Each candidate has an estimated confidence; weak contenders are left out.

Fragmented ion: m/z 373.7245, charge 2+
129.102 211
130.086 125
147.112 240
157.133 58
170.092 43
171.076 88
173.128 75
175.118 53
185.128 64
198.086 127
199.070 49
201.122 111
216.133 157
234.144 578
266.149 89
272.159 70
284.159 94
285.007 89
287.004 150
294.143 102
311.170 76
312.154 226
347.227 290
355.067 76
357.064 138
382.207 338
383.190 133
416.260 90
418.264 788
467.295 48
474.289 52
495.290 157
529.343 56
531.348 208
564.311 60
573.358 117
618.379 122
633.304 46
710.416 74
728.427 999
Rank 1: QSIALSK
Certainty: 0.99
Modifications: none
Molecular formula: C32H59N9O11
Precursor mass error: +1.4 ppm
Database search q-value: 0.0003
Order not fixed by the main ion series: none
Peak assignments:
129.102 211 y1-H2O
130.086 125 y1-NH3
147.112 240 y1
157.133 58 internal IA-CO
170.092 43 unknown
171.076 88 unknown
173.128 75 unknown
175.118 53 unknown
185.128 64 internal IA
198.086 127 b2-H2O
199.070 49 b2-NH3
201.122 111 y4-NH3++
216.133 157 y2-H2O
234.144 578 y2
266.149 89 unknown
272.159 70 internal SIA
284.159 94 unknown
285.007 89 unknown
287.004 150 unknown
294.143 102 unknown
311.170 76 b3-H2O
312.154 226 b3-NH3
347.227 290 y3
355.067 76 unknown
357.064 138 unknown
382.207 338 b4-H2O
383.190 133 b4-NH3
416.260 90 unknown
418.264 788 y4
467.295 48 unknown
474.289 52 unknown
495.290 157 b5-H2O
529.343 56 unknown
531.348 208 y5
564.311 60 unknown
573.358 117 unknown
618.379 122 y6
633.304 46 unknown
710.416 74 unknown
728.427 999 unknown

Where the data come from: Biological source: Arabidopsis thaliana. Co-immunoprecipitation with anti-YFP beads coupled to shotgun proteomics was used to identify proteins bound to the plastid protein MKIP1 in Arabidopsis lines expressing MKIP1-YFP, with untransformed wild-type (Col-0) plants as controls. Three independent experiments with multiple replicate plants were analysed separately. Experimental condition: strain: Col-0; extract: anti-YFP co-immunoprecipitate. Protein digestion was performed with trypsin. The experiment used Q Exactive as its mass spectrometer. The software merged each recognised isotope cluster into one peak at charge 1.